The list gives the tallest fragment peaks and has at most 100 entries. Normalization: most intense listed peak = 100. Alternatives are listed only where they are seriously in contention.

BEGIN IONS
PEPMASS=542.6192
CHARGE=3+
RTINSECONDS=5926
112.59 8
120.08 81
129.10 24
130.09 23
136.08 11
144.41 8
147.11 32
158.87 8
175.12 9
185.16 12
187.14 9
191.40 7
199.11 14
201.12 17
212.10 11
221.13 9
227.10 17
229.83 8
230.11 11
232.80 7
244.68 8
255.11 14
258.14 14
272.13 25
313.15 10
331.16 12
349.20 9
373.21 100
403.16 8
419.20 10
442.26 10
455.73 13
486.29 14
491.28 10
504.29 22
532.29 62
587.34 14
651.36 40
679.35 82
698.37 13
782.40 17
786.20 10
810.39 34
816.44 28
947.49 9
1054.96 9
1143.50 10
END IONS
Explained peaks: 147.11 [y1 +K] | 373.21 [y3 +PE] | 486.29 [y4 +L] | 587.34 [y5 +T] | 816.44 [y7 +TQ] | 947.49 [y8 +M] | 272.13 [b2 +DR] | 419.20 [b3 +F] | 532.29 [b4 +L] | 679.35 [b5 +F] | 810.39 [b6 +M] | 129.10 [y1-H2O] | 130.09 [y1-NH3] | 258.14 [y2-H2O] | 698.37 [y6-NH3] | 349.20 [y6-H2O(2+)] | 255.11 [b2-NH3] | 504.29 [a4] | 651.36 [a5] | 782.40 [a6] | 199.11 [int PE-CO] | 212.10 [int TQ-H2O] | 227.10 [int PE] | 230.11 [int TQ] | 313.15 [int TQT-H2O] | 331.16 [int TQT] | 120.08 [imm(F)]
Shortlist: {"DRFLFMTQTLPEK": "99%"}
Formula: C74H116N18O21S | Precursor mass error: +4.6 ppm | Bond coverage: 9 of 12 | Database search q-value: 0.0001 | Neutral mass: 1624.836 Da

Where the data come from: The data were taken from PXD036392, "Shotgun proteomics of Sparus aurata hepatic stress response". The sample material stems from Sparus aurata. Experimental condition: material: liver; trial: overcrowding; time: 54 days. Digestion enzyme: trypsin. Measurements were performed with Q Exactive as the instrument.